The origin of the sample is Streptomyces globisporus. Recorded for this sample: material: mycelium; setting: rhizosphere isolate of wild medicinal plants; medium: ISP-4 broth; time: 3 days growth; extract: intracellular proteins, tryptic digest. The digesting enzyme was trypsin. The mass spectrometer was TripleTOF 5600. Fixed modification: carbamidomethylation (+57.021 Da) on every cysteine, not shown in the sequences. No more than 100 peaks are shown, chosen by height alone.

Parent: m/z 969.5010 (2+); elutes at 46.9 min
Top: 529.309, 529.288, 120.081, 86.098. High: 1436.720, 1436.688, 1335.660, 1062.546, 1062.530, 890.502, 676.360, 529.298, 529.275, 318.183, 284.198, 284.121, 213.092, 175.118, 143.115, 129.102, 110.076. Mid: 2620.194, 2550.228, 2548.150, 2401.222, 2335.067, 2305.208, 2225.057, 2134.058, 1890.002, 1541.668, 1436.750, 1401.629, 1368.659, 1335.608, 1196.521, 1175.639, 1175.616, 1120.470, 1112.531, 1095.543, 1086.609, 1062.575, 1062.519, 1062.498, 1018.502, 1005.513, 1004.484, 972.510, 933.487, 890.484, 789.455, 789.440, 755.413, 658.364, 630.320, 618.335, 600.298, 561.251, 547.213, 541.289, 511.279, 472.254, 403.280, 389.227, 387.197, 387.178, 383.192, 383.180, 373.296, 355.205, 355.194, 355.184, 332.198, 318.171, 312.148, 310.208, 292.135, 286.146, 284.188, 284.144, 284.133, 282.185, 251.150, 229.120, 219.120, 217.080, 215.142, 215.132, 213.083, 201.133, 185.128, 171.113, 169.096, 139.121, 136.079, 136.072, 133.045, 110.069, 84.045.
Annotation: y5 (529.298), y6 (676.360), y7 (789.455), y8 (890.502), y9 (1005.513), y10 (1062.546), y11 (1175.639), y12 (1335.660), y13 (1436.720), b2 (171.113), b3 (284.198), b9 (933.487), y1-H2O (129.102), y5-H2O (511.279), y6-H2O (658.364), int GLF (318.183), int LFA (332.198), int PDAV (383.192), imm L/I (86.098), imm F (120.081)
Proposed peptide: IGLFATCLGDTLFPDAVK (0.99)
Calculated monoisotopic mass: 1936.9968 Da
Matched intensity: 32%
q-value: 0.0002
Precursor neutral mass: 1936.987 Da
Order not fixed by the main ion series: I1-G2, F4-A5, P14-K18